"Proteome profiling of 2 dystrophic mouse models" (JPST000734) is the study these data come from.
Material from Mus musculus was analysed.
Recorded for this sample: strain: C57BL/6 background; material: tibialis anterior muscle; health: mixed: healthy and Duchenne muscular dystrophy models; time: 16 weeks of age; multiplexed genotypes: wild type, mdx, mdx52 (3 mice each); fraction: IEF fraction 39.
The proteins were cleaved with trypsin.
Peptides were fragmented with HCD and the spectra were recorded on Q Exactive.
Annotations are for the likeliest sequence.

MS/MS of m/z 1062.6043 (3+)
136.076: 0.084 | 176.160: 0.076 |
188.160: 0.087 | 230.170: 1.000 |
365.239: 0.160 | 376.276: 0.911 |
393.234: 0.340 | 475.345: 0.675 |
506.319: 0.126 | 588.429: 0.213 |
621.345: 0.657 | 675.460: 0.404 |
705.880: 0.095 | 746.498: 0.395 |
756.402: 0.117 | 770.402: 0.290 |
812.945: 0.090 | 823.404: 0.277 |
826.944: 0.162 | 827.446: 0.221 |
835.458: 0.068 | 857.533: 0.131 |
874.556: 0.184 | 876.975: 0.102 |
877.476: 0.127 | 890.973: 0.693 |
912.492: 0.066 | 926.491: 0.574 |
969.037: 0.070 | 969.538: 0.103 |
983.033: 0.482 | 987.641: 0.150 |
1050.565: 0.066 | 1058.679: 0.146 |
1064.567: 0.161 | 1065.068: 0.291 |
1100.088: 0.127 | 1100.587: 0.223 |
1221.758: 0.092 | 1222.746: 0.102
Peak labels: 376.276 [y(1) +K(tmt)], 475.345 [y(2) +V], 588.429 [y(3) +I], 675.460 [y(4) +S], 746.498 [y(5) +A], 874.556 [y(6) +Q], 987.641 [y(7) +L], 1058.679 [y(8) +A], 393.234 [b(1) +(tmt)-Y], 506.319 [b(2) +L], 621.345 [b(3) +D], 823.404 [b(5) +SD], 705.880 [b(8) 2+ +TEK(tmt)], 770.402 [b(9) 2+ +E], 826.944 [b(10) 2+ +L], 890.973 [b(11) 2+ +Q], 926.491 [b(12) 2+ +A], 983.033 [b(13) 2+ +L], 1064.567 [b(14) 2+ +Y], 1100.088 [b(15) 2+ +A], 857.533 [y(6)-NH3], 365.239 [a(1)], 136.076 [Imm-Y], 230.170 [cleaved tag], 827.446 [b(10) 2+ M+1], 1065.068 [b(14) 2+ M+1], 1100.587 [b(15) 2+ M+1]
Match: (tmt)-YLDSDTEK(tmt)ELQALYALQASIVK(tmt) - 99%
Modifications: a TMT 6/10/11-plex tag on the N-terminus, a TMT 6/10/11-plex tag on K8 and a TMT 6/10/11-plex tag on K22; Elemental formula: C136[13C]12H240N29[15N]3O44; Mass error: +2.2 ppm; Intensity explained: 89%; Source protein: Eukaryotic translation initiation factor 4 gamma 3 (Eif4g3, Q80XI3); Location: 1493-1514